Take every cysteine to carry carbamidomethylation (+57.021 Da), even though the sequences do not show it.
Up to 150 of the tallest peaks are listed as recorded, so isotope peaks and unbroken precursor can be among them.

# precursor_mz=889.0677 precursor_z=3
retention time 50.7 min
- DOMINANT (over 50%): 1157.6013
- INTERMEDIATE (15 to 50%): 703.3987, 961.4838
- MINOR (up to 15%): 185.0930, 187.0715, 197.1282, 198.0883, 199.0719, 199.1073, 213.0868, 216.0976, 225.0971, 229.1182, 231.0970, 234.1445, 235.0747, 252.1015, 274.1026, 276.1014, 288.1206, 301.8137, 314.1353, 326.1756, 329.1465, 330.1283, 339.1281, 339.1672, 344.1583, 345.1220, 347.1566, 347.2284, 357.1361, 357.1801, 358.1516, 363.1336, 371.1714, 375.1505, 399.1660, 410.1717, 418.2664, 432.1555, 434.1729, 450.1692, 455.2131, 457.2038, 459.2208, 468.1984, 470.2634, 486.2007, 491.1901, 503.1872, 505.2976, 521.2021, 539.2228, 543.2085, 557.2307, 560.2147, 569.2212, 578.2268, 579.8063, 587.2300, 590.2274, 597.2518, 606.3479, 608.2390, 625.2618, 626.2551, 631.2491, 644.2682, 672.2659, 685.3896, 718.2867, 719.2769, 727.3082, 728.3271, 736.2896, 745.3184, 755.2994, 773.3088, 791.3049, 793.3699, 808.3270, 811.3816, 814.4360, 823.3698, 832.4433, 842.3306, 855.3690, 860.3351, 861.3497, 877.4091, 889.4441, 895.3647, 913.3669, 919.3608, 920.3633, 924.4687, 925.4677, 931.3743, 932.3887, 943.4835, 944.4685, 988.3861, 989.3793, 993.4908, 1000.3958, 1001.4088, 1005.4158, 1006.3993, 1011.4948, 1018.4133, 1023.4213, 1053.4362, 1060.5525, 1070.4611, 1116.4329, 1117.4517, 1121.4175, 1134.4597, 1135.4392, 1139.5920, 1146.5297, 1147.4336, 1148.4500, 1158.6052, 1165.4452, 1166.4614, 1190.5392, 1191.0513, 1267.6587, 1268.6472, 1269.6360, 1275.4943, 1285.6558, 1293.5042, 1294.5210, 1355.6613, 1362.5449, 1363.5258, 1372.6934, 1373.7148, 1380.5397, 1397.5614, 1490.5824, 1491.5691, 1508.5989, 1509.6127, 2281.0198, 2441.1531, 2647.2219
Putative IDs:
- SGETPDWSASM[Oxidation]QSQPVEEPTSALSK [99%]
Elemental formula: C111H173N29O45S; Theoretical neutral mass: 2664.1861 Da; Mass error: -1.8 ppm; Explained intensity: 73%; From protein: PRO11 (pro11, A0A8S8ZGG8); Location: 291-315; Organism: Sordaria macrospora
Marked peaks: 234.1445: y(2) | 347.2284: y(3) | 418.2664: y(4) | 505.2976: y(5) | 606.3479: y(6) | 703.3987: y(7) | 832.4433: y(8) | 961.4838: y(9) | 1060.5525: y(10) | 1157.6013: y(11) | 1285.6558: y(12) | 1372.6934: y(13) | 274.1026: b(3) | 375.1505: b(4) | 587.2300: b(6) | 773.3088: b(7) | 860.3351: b(8) | 931.3743: b(9) | 1018.4133: b(10) | 1165.4452: b(11) | 1293.5042: b(12) | 1380.5397: b(13) | 1508.5989: b(14) | 685.3896: y(7)-H2O | 814.4360: y(8)-H2O | 1139.5920: y(11)-H2O | 1267.6587: y(12)-H2O | 1268.6472: y(12)-NH3 | 1355.6613: y(13)-NH3 | 357.1361: b(4)-H2O | 569.2212: b(6)-H2O | 755.2994: b(7)-H2O | 842.3306: b(8)-H2O | 913.3669: b(9)-H2O | 1000.3958: b(10)-H2O | 1147.4336: b(11)-H2O | 1275.4943: b(12)-H2O | 1490.5824: b(14)-H2O | 1491.5691: b(14)-NH3 | 347.1566: a(4) | 745.3184: a(7) | 185.0930: internal-PD-CO | 187.0715: internal-GE | 197.1282: internal-PV | 198.0883: internal-QS-H2O | 199.1073: internal-TP | 213.0868: internal-PD | 216.0976: internal-QS | 229.1182: internal-VE | 231.0970: internal-ET | 235.0747: internal-SM[Oxidation] | 276.1014: internal-M[Oxidation]Q | 288.1206: internal-GET | 314.1353: internal-TPD | 344.1583: internal-QSQ | 345.1220: internal-SM[Oxidation]Q-H2O | 363.1336: internal-SM[Oxidation]Q | 399.1660: internal-PDW | 434.1729: internal-ASM[Oxidation]Q | 455.2131: internal-PVEE | 470.2634: internal-PTSAL | 486.2007: internal-PDWS | 491.1901: internal-M[Oxidation]QSQ | 557.2307: internal-PDWSA | 644.2682: internal-PDWSAS | 1158.6052: y(11) iso1 | 1509.6127: b(14) iso1

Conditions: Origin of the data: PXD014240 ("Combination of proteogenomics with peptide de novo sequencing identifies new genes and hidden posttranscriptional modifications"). The origin of the sample is Sordaria macrospora. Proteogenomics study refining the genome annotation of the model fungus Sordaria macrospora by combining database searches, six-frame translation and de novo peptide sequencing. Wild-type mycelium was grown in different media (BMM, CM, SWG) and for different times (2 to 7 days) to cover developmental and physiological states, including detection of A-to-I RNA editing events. Conditions of this sample: strain: R19027 (wild type); genotype: wild type; genome: PRJNA391581; material: mycelium; time: 7 days; medium: BMM liquid medium; method: trypsin digestion, pH 8. The protease used was trypsin.